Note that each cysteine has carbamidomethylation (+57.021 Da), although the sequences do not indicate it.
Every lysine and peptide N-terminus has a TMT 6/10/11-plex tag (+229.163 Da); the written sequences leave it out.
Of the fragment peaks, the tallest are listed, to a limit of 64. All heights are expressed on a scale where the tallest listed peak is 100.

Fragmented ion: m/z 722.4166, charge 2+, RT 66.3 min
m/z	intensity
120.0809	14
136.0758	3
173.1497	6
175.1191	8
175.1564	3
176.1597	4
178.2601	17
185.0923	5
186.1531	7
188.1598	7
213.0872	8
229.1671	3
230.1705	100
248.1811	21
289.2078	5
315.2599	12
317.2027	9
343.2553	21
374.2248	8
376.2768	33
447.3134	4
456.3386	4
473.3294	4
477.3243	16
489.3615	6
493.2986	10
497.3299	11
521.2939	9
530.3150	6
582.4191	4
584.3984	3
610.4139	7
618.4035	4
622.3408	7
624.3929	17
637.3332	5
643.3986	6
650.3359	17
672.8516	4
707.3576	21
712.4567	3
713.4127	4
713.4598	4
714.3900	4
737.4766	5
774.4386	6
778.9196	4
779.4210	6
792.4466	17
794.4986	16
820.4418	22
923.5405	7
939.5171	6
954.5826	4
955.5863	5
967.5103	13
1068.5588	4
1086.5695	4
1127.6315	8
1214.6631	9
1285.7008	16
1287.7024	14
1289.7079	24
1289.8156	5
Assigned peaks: 376.2768 y1; 477.3243 y2; 624.3929 y3; 737.4766 y4; 794.4986 y5; 923.5405 y6; 1127.6315 y8; 317.2027 b1; 374.2248 b2; 521.2939 b3; 650.3359 b4; 707.3576 b5; 820.4418 b6; 967.5103 b7; 1068.5588 b8; 289.2078 a1; 493.2986 a3; 622.3408 a4; 792.4466 a6; 939.5171 a7; 713.4127 prec-H2O++; 120.0809 immonium F; 230.1705 intact tag
Sequence: SGFEGLFTK (very high, 99%)
Elemental formula: C62[13C]8H108N12[15N]2O18 | Precursor error: +0.8 ppm | Cleavages seen: 8 of 8 | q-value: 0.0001 | Observed mass: 1442.819 Da | Order not fixed by the main ion series: none

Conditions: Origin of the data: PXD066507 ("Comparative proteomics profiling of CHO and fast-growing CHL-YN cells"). The sample under study is from Cricetulus griseus. RIPA lysis, DTT/iodoacetamide, SP3 cleanup, on-bead trypsin digestion, TMT10plex labelling, pooling, basic reversed-phase fractionation into 24 fractions; nanoLC C18 90 min gradient, Orbitrap Fusion Lumos, data-dependent top-15 HCD MS2. Recorded for this sample: tmt channels: CHO-K1-IgG cells, CHL-YN-IgG cells, lung tissue (triplicates); fraction: 24. The digestion used trypsin. Acquisition details: instrument Orbitrap Fusion Lumos, fragmentation HCD.